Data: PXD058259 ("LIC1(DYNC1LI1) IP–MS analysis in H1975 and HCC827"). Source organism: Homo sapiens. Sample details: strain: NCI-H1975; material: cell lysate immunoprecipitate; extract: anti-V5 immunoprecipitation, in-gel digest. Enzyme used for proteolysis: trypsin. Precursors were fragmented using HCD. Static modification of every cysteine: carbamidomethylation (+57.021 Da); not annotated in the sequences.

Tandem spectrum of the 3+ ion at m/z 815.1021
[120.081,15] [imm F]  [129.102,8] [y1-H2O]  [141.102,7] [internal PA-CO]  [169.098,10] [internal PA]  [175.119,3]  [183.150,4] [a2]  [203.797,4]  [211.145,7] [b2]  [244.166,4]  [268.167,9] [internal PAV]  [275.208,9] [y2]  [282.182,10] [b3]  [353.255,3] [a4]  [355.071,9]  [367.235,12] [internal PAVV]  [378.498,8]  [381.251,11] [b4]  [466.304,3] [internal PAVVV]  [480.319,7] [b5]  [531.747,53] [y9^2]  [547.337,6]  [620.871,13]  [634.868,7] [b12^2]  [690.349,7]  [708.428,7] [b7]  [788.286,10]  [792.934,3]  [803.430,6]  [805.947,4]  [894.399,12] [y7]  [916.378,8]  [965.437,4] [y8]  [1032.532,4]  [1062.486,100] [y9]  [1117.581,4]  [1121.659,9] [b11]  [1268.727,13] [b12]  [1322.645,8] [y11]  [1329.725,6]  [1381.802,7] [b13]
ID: IPAVVVEKDAVFIPAGW[+31.9898]DNDKK [0.80] or another sequence or form [0.20]
Measured neutral mass: 2442.284 Da